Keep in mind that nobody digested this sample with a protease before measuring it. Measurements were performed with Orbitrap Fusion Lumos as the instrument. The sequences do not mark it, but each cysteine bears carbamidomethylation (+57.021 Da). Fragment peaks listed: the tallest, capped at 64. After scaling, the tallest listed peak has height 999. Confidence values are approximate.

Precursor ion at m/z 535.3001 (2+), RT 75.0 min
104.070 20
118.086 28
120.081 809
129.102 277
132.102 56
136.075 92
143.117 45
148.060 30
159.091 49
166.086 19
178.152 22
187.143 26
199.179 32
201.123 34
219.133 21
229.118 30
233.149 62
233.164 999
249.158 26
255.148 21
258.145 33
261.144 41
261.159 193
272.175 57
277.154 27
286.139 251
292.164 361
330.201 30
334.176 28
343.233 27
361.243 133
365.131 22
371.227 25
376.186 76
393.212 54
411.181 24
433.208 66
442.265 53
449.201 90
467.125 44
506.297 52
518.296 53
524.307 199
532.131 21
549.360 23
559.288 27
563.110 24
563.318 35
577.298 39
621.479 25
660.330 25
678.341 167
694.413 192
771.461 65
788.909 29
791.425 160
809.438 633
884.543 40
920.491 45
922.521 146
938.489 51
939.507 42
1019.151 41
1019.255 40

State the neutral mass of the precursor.
Take the m/z, subtract 1.00728, multiply what remains by 2, and you get 1068.586 Da.

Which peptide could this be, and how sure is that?
- FLDGIYKTI	secure

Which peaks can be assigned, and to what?
a2 at 233.164, Imm-F at 120.081, y7 at 809.438, internal YK at 292.164, internal LDG at 286.139, y4 at 524.307, b2 at 261.159, y6 at 694.413, y7-H2O at 791.425, y8 at 922.521, y3 at 361.243, Imm-Y at 136.075, internal DGIY at 449.201, b3 at 376.186, b4 at 433.208, y2 at 233.149, y1 at 132.102, internal YKT at 393.212, y4-H2O at 506.297, b8 at 938.489, b8-H2O at 920.491, internal LD-CO at 201.123, internal LD at 229.118, internal GIY at 334.176, internal IY at 277.154, y3-H2O at 343.233, internal IY-CO at 249.158

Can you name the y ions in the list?
y1, y2, y3, y4, y6, y7 and y8.

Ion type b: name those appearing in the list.
b2, b3, b4 and b8.

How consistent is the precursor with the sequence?
Calculated m/z: 535.3001; error: +0.1 ppm.